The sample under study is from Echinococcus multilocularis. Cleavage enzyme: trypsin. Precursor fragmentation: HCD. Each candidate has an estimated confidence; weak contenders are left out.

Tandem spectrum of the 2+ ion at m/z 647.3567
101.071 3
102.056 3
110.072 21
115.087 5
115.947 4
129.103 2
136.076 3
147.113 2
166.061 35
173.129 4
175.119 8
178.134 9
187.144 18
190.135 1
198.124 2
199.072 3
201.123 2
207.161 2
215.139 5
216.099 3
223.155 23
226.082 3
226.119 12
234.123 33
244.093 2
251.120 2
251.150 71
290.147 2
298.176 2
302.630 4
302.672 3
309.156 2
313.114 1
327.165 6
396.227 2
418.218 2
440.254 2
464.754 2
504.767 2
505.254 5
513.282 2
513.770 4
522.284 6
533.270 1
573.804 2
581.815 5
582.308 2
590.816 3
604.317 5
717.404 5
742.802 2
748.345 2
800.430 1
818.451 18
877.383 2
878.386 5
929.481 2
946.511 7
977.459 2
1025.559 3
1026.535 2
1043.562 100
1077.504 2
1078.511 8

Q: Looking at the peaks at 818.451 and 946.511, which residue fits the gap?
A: A gap of 128.060 fits glutamine (Q), residue mass 128.059.

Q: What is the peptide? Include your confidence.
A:
- LHPQTIVSGWR, almost certain, 99%

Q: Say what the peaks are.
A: 1043.56 y9; 251.15 b2; 223.16 a2; 110.07 immonium H; 187.14 int(TI-CO); 818.45 y7; 226.12 int(PQ); 175.12 y1; 946.51 y8; 522.28 y9^2; 327.17 int(PQT); 215.14 int(TI); 505.25 y4; 604.32 y5; 717.40 y6; 513.77 y9-NH3^2; 101.07 immonium Q; 1025.56 y9-H2O; 590.82 y10^2; 513.28 y9-H2O^2; 1026.54 y9-NH3; 198.12 int(PQ-CO); 418.22 y3; 929.48 y8-NH3; 440.25 int(PQTI); 464.75 y8-H2O^2; 309.16 int(PQT-H2O)

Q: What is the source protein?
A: T-complex protein 1 subunit beta (EmuJ_000702700, A0A068Y3Z8), residues 196 to 206.

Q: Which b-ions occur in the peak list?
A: b2.

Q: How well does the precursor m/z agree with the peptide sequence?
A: Taking 647.3568 as the calculated m/z, the error equals -0.1 ppm.